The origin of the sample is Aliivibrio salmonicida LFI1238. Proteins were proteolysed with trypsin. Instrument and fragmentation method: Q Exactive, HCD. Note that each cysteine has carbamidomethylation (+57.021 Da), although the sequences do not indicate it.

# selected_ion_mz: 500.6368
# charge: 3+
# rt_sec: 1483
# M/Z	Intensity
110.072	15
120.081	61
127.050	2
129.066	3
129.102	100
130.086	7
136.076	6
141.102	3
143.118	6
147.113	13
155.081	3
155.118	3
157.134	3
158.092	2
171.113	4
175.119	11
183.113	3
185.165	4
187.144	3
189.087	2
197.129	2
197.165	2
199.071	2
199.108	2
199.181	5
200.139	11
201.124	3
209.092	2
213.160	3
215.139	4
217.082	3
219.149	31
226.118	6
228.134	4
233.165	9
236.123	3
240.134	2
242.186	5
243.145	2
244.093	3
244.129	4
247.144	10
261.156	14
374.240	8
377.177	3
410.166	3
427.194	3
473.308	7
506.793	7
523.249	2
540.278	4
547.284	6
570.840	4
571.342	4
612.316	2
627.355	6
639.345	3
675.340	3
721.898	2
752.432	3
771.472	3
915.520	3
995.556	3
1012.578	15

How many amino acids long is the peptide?
14 amino acid residues.

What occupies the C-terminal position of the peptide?
Residue: lysine (K).

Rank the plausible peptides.
#1 VFIKPGTGNIVINK - confident

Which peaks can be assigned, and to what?
120.081 -> Imm-F | 129.102 -> y1-18 | 130.086 -> y1-17 | 147.113 -> y1 | 219.149 -> a2 | 243.145 -> y2-18 | 244.129 -> y2-17 | 247.144 -> b2 | 261.156 -> y2 | 374.240 -> y3 | 427.194 -> int(PGTGN) | 473.308 -> y4 | 506.793 -> y10(2+) | 540.278 -> int(PGTGNI) | 570.840 -> y11(2+) | 571.342 -> y11(2+) isotope | 915.520 -> y9 | 995.556 -> y10-17 | 1012.578 -> y10

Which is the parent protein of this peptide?
Small ribosomal subunit protein uS9 (rpsI, B6ELJ4), residues 19 to 32.